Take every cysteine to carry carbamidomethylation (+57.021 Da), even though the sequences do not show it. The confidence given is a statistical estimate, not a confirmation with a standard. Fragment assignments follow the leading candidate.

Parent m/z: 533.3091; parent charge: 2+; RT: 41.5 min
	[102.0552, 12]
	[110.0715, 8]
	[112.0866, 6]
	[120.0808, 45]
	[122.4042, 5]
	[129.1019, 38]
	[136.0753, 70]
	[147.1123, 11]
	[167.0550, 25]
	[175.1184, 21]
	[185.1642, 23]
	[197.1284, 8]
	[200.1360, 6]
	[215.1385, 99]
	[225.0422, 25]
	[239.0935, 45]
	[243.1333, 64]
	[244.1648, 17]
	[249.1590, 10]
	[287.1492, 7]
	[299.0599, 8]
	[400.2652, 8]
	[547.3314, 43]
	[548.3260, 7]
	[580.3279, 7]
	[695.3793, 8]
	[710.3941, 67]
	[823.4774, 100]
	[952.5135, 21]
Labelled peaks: 102.0552: immonium E, 112.0866: immonium R-NH3, 120.0808: immonium F, 129.1019: y1-H2O+, 136.0753: immonium Y, 147.1123: y1+, 215.1385: a2+, 243.1333: b2+, 244.1648: y2+, 400.2652: y3+, 547.3314: y4+, 710.3941: y5+, 823.4774: y6+, 952.5135: y7+
Shortlist: {"LELYFRPK": 0.99}
Mods: none; Mass error: +1.7 ppm; Share of listed intensity explained: 74%; From protein: General transcription factor 3C polypeptide 5 (GTF3C5, Q9Y5Q8); Residues: 60-67; Protein's organism: Homo sapiens; Observed mass: 1064.604 Da; Stretches of unproven order: none

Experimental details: Source organism: Homo sapiens. Conditions of this sample: strain: HepG2; material: cells; genotype: FLAG-tagged Fam20C overexpression; extract: anti-FLAG immunoprecipitation, in-gel digest. Peptides were produced with trypsin as the protease. The instrument in this experiment was Q Exactive; ions were fragmented by HCD.